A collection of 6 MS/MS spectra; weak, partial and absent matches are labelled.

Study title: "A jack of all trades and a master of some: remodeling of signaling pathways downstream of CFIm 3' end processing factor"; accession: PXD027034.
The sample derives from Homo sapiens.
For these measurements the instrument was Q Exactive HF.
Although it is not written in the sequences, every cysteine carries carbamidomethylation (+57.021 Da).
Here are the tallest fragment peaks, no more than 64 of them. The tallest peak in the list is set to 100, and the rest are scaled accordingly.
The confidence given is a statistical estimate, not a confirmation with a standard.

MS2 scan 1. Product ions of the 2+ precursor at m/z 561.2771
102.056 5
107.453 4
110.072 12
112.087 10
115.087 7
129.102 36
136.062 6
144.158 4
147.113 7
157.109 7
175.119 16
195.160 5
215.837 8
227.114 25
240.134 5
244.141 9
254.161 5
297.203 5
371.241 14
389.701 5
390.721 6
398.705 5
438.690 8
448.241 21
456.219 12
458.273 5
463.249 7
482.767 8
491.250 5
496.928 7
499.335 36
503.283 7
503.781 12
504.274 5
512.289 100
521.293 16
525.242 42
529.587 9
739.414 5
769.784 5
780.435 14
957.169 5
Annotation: none made
Proposed sequence: unknown

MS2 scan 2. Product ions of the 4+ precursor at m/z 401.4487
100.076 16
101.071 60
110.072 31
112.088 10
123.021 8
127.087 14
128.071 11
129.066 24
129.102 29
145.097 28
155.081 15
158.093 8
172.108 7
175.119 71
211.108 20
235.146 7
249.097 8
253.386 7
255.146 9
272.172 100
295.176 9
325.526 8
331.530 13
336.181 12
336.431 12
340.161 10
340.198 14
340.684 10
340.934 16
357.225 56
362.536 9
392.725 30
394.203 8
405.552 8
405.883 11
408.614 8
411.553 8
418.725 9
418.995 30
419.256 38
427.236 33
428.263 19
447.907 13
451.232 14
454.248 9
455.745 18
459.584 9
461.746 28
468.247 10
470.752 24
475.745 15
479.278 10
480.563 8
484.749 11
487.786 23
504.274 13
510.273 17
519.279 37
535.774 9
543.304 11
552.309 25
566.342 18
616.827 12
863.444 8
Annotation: none made
Proposed sequence: unidentified

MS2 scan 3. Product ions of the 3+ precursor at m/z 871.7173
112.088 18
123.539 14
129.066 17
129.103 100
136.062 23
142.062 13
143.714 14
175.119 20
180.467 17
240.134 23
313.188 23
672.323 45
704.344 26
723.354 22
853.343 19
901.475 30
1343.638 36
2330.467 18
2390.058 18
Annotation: none made
Proposed sequence: unassigned

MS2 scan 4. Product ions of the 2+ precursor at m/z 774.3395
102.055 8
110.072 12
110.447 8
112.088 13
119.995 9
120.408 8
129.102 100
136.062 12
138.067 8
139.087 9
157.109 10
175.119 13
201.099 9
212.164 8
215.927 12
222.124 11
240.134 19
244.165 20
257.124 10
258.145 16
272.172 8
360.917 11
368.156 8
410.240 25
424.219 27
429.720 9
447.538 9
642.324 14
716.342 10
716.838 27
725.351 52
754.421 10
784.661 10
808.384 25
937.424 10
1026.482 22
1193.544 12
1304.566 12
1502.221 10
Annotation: none made
Proposed sequence: not identified

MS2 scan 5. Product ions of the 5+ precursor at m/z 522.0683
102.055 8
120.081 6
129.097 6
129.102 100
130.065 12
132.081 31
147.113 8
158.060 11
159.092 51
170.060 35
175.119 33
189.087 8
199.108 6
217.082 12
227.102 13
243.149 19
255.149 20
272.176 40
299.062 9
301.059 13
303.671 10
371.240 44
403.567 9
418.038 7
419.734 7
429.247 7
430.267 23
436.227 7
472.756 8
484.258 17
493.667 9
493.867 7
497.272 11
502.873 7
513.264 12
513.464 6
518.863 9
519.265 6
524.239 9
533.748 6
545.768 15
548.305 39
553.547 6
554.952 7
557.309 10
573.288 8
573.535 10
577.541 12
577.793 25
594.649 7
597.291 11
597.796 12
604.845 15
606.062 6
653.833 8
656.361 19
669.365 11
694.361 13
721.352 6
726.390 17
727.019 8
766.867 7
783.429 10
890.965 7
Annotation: none made
Proposed sequence: unidentified

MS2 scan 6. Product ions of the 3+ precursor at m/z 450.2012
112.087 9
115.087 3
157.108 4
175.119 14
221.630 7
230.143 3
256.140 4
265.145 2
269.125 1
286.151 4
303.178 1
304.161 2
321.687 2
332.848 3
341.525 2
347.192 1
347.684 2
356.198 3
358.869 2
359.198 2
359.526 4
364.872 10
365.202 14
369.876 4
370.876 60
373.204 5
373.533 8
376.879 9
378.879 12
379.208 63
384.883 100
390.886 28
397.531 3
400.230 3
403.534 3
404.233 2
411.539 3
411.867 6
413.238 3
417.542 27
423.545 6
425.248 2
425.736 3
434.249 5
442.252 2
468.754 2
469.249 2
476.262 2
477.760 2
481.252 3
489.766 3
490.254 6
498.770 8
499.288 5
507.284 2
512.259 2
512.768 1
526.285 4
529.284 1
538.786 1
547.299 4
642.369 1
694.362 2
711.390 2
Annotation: none made
Proposed sequence: not identified